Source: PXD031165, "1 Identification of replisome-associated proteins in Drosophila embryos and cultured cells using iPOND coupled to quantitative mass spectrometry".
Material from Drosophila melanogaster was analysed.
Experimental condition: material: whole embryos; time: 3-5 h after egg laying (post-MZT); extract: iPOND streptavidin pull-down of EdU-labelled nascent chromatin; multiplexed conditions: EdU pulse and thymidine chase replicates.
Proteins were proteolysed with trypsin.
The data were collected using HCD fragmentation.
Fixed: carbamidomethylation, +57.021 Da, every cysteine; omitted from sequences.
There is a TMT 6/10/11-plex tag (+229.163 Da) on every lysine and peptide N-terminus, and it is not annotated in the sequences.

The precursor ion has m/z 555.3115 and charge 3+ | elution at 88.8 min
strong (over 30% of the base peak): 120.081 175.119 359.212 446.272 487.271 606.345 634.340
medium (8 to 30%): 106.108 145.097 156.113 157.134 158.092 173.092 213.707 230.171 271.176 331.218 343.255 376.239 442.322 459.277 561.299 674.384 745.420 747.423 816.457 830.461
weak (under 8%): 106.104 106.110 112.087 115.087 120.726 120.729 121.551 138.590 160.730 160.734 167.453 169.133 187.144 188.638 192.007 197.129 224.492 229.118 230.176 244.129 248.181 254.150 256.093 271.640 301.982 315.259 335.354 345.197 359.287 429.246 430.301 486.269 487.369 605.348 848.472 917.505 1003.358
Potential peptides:
1) EQFLTAALDGTLR: 0.99
Precursor mass error: -1.0 ppm; Explained intensity: 70%; Bonds covered: 10 of 12; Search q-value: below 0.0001; Organism: Drosophila melanogaster; Observed mass: 1662.913 Da; Stretches of unproven order: G10-L12
Fragment ions: 112.087: imm(R-NH3); 120.081: imm(F); 145.097: TA-CO internal; 158.092: y1-NH3; 173.092: TA internal; 175.119: y1; 229.118: LD internal; 230.171: whole tag; 244.129: TAA internal; 271.176: y2-NH3; 331.218: a1; 359.212: b1; 429.246: y4-NH3; 446.272: y4; 459.277: a2; 487.271: b2; 561.299: y5; 606.345: a3; 634.340: b3; 674.384: y6; 745.420: y7; 747.423: b4; 816.457: y8; 830.461: b5-H2O; 848.472: b5; 917.505: y9